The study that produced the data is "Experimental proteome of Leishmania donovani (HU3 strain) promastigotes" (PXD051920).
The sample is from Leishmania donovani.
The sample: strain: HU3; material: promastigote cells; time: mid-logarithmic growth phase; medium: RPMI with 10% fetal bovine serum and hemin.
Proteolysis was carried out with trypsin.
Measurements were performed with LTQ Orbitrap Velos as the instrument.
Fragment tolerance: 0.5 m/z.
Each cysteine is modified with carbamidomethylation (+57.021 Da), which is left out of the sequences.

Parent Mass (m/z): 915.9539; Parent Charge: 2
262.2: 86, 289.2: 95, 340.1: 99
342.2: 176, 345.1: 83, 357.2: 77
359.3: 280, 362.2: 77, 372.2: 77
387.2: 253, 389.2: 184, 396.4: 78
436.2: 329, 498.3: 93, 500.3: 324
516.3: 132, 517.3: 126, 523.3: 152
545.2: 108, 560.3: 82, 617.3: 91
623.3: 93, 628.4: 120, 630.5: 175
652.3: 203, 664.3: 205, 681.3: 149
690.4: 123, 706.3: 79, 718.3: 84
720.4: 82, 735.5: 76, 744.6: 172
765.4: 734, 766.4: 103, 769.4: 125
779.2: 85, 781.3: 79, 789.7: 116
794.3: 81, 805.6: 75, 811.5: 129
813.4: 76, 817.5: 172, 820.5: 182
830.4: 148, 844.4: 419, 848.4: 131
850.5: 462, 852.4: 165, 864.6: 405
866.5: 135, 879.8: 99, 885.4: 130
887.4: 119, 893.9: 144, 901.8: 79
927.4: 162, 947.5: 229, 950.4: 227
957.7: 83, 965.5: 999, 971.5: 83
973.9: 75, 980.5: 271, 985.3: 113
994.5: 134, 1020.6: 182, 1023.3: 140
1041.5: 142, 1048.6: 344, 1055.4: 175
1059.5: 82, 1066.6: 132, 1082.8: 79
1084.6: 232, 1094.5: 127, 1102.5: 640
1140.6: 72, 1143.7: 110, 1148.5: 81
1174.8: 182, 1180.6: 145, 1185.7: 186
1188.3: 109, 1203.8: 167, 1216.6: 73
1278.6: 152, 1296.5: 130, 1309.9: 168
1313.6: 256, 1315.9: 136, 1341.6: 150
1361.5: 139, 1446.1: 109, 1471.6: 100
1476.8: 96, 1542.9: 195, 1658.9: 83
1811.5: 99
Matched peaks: {"436.2": "y3", "523.3": "y4", "765.4": "y6", "864.6": "y7", "965.5": "y8", "1102.5": "y9", "387.2": "b3", "500.3": "b4", "628.4": "b5", "866.5": "b7", "1066.6": "b9", "1180.6": "b10", "947.5": "y8-H2O", "1084.6": "y9-H2O", "1313.6": "y11-H2O", "848.4": "b7-H2O", "950.4": "b8-NH3", "1048.6": "b9-H2O", "359.3": "a3", "766.4": "y6 isotope"}
Call: [Gln->pyro-Glu]-QQFLQTHTVNQSNFR, confident, 99%
Chemical formula: C80H119N25O25
Explained intensity: 37%
Bond coverage: 10 of 14
Stretches of unproven order: Q1-F3, N13-R15